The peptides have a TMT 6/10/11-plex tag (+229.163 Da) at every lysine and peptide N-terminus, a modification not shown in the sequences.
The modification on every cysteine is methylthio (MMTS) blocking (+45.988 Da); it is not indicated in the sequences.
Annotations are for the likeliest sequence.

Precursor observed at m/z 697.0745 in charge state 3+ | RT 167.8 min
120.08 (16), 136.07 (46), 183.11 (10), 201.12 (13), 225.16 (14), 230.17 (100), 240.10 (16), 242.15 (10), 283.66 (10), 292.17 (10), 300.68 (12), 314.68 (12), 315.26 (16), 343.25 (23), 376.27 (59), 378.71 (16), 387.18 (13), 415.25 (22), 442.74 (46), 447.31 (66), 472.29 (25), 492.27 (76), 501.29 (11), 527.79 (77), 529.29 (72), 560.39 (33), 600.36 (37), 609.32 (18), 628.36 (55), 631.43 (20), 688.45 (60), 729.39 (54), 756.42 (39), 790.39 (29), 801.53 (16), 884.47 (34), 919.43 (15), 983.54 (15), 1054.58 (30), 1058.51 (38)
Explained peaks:
- y1 +K, 376.27
- y2 +A, 447.31
- y3 +L, 560.39
- y4 +A, 631.43
- y5 +G, 688.45
- y6 +I, 801.53
- b2 +GQ, 415.25
- b3 +N, 529.29
- b4 +V, 628.36
- b5 +Q, 756.42
- b6 +Q, 884.47
- b7 +V, 983.54
- b8 +A, 1054.58
- a3, 501.29
- internal-AIG, 242.15
- imm Y, 136.07
- whole tag, 230.17
Best hit: GQNVQQVAYAIGALAK
Match probability: 0.99
PTMs: only the fixed ones
Chemical formula: C88[13C]8H159N23[15N]2O26
Calculated mass: 2088.2097 Da
Protein match: Myosin-7 (Myh7, P02564)
Residues: 414-429
Order not fixed by the main ion series: G1-Q2, Y9-A10

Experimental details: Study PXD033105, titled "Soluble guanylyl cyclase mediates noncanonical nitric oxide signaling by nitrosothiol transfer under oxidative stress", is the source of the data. Species in the dataset: Mus musculus and Rattus norvegicus. Peptides were produced with trypsin as the protease. Instrument = Q Exactive HF.